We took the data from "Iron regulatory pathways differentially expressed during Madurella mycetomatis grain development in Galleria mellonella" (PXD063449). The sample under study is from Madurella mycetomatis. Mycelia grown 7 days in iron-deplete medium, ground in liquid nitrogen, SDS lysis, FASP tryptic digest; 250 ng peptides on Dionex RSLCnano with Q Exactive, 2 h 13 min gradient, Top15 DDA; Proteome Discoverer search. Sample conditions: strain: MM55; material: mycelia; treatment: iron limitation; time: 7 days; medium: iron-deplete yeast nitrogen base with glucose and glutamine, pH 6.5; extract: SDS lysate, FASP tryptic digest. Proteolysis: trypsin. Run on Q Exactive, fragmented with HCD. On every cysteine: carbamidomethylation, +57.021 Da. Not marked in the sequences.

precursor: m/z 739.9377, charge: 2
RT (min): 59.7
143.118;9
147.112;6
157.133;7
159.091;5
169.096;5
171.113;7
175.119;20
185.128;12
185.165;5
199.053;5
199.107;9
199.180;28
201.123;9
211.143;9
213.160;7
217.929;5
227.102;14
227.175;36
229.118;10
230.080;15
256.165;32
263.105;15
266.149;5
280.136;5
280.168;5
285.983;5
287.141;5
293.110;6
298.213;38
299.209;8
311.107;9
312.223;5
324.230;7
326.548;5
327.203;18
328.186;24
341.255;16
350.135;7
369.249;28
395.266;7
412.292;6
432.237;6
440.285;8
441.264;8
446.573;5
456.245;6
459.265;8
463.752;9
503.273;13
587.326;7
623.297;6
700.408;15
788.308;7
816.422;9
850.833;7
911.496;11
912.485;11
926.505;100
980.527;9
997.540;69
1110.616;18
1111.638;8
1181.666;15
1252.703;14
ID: LLAAIAPEIQGINR (confidence 99%)
Error: -0.6 ppm
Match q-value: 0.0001
Source protein: Translin-associated protein X (MMYC01_202553, A0A175W8B5)
Protein positions: 120-133
Taxon: Madurella mycetomatis
Explained peaks: y8 (926.505); y9 (997.540); b3 (298.213); b2 (227.175); int. LAA (256.165); a2 (199.180); b4 (369.249); y1 (175.119); y10 (1110.616); int. AAIA (327.203); a4 (341.255); y6 (700.408); y11 (1181.666); int. PE (227.102); y12 (1252.703); int. LA (185.128); int. GI-CO (143.118); int. PE-CO (199.107); y8^2+ (463.752); y4 (459.265); int. GI (171.113); y5 (587.326); int. LA-CO (157.133); int. AP (169.096)